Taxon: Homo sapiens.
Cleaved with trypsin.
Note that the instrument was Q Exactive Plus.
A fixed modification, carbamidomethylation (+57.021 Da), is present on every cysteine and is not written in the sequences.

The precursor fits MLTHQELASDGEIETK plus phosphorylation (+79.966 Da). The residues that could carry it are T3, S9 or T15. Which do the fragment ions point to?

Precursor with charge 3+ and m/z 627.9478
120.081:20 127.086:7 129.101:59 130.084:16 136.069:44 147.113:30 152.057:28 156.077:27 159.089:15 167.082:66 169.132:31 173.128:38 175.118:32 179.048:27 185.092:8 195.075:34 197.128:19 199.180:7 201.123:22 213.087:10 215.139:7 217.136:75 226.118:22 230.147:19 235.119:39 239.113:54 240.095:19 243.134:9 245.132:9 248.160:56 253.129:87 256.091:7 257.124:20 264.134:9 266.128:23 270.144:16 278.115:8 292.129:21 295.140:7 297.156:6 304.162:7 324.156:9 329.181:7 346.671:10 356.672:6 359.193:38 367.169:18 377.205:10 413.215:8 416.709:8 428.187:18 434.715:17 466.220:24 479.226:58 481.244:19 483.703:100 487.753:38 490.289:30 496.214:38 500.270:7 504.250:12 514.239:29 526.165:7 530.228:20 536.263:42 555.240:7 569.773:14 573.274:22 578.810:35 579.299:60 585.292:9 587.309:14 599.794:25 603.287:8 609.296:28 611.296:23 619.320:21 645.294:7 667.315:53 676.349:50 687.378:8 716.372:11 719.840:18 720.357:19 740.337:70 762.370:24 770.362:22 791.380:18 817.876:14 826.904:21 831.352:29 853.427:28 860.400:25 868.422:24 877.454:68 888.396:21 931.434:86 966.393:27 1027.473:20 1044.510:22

Judged by b5 at 611.296, b6 at 740.337 and b7 at 853.427, the fit is to S9 and not to T3. Modification at S9 explains y2 at 248.160, y4 at 490.289 and y6 at 676.349; modification at T15 does not. The modification resides on S9; written in full, MLTHQELAS(ph)DGEIETK.

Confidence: firm
Marked peaks:
129.101	y1-18
130.084	y1-17
147.113	y1
217.136	a2
230.147	y2-18
245.132	b2
248.160	y2
359.193	y3-18
367.169	internal THQ
377.205	y3
466.220	y9-98(2+)
490.289	y4
496.214	internal THQE
611.296	b5
619.320	y5
676.349	y6
719.840	y13-98(2+)
740.337	b6
770.362	y14-98(2+)
791.380	y7
826.904	y15-98(2+)
853.427	b7
860.400	y8-98
931.434	y9-98
1044.510	y10-98